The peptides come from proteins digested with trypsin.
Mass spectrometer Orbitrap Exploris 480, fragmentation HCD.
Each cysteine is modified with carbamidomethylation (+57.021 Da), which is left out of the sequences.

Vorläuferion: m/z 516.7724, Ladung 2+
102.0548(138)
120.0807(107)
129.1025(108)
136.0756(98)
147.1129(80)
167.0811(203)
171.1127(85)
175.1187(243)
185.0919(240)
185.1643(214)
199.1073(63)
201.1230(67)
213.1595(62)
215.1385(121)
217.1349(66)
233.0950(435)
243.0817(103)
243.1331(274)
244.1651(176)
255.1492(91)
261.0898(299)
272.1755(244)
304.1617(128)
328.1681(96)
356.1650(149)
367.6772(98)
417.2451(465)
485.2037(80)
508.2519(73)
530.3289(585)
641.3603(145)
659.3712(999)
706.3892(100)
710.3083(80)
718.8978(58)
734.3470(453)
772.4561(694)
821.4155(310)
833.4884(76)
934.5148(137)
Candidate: EMIEILER
Estimated confidence: confident, 99%
Next best: n/a
PTMs: none; Monoisotopic mass: 1031.5321 Da; Mass error: -1.8 ppm; Share of listed intensity explained: 59%; Bonds covered: 6 of 7; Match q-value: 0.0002; Precursor neutral mass: 1031.530 Da
Assigned peaks:
a1 102.0548
y1 175.1187
internal IE-CO 215.1385
a2 233.0950
b2-H2O 243.0817
internal IE 243.1331
b2 261.0898
y2 304.1617
b3-H2O 356.1650
y3 417.2451
b4-H2O 485.2037
y4 530.3289
y5-H2O 641.3603
y5 659.3712
y6 772.4561